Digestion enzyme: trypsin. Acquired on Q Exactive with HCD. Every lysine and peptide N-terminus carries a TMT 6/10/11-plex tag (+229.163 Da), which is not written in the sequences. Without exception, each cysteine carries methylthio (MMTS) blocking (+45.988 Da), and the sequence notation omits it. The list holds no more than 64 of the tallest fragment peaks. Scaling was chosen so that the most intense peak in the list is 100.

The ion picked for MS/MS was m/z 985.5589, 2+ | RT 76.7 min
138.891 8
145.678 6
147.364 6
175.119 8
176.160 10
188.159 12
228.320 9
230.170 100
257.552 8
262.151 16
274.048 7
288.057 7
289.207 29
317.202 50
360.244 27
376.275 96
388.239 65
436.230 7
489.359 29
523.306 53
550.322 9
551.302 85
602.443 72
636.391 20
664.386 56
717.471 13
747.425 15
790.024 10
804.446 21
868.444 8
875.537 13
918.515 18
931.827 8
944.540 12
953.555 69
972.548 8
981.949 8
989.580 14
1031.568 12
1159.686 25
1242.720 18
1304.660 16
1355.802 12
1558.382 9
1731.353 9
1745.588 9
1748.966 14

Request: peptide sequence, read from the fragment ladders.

Precursor: m/z 985.5589; charge: 2+; neutral mass: 1969.103 Da.

For the y series, read from the C-terminus and start from water plus a proton (19.018):
y1 376.275: +357.257 = K(+229.16)
y2 489.359: +113.084 = L/I
y3 602.443: +113.084 = L/I
y4 717.471: +115.028 = D
y6 875.537: +158.066 = tentatively A + S, or G + T, order unknown
y7 989.580: +114.043 = N
y9 1159.686: +170.106 = tentatively A + V, or G + L/I, order unknown
The gap from the last y ion to the whole peptide (MH+) is 810.42, which corresponds to a gap of unknown composition

b fragments, read from the N-terminus, starting with one proton (1.007):
b1 317.202: +316.195 = S with the terminal +229.16
b2 388.239: +71.037 = A
b3 551.302: +163.063 = Y
b4 664.386: +113.084 = L/I
b6 868.444: +204.058 = tentatively G + M(+15.99), order unknown

Across the two ladders, b 664.386 to the complement of y 1159.686: 147.05 = M(+15.99)
Across the two ladders, b 868.444 to the complement of y 1159.686: 57.01 = G
Across the two ladders, b 868.444 to the complement of y 989.580: 113.09 = L/I

What the steps support is SAYLM(ox)GLN[158.066]DLLK; they leave the rest open. L stands for leucine or isoleucine, which have the same mass.

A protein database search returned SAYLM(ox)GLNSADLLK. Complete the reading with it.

Gap 158.066 -> SA (158.069)
Whole peptide: calculated 1969.096 Da, measured 1969.103.

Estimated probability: 0.99
What each peak is: 376.275 -> y1; 489.359 -> y2; 602.443 -> y3; 717.471 -> y4; 875.537 -> y6; 989.580 -> y7; 1159.686 -> y9; 317.202 -> b1; 388.239 -> b2; 551.302 -> b3; 664.386 -> b4; 868.444 -> b6; 972.548 -> y7-NH3; 1242.720 -> y10-CH4SO; 1355.802 -> y11-CH4SO; 747.425 -> b5-CH4SO; 804.446 -> b6-CH4SO; 1031.568 -> b8-CH4SO; 1304.660 -> b11-CH4SO; 289.207 -> a1; 360.244 -> a2; 523.306 -> a3; 636.391 -> a4; 953.555 -> prec-CH4SO 2+; 230.170 -> cleaved tag